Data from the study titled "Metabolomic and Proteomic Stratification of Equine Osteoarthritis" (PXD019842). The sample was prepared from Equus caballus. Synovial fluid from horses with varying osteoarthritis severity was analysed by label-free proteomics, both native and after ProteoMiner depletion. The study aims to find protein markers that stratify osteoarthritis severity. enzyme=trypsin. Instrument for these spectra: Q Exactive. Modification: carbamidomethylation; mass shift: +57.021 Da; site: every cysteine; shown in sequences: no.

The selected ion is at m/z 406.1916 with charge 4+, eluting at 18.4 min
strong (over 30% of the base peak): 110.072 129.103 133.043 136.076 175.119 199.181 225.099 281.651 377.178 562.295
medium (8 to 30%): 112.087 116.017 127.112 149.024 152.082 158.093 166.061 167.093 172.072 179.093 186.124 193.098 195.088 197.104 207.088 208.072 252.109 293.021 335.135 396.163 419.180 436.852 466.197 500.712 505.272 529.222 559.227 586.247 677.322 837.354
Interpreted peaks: {"y1 +R": 175.119, "y3 +SD": 377.178, "y4 +K": 505.272, "y5 +G": 562.295, "y5++": 281.651, "y6 +D": 677.322, "y7 +C": 837.354, "y7++": 419.180, "y8++ +Y": 500.712, "y9++ +G": 529.222, "y10++ +N": 586.247, "y11+++ +H": 436.852, "y1-NH3": 158.093, "a2": 199.181, "internal NG": 172.072, "internal GK": 186.124, "internal SH-CO": 197.104, "internal SH-H2O": 207.088, "internal SH": 225.099, "internal HN": 252.109, "internal NGY": 335.135, "internal SHNG": 396.163, "imm. H": 110.072, "imm. R-NH3": 112.087, "imm. C(cam)": 133.043, "imm. Y": 136.076}
Top candidate: LISHNGYCDGKSDR
Assignment confidence: secure
Elemental formula: C66H104N22O24S
Neutral mass: 1620.737 Da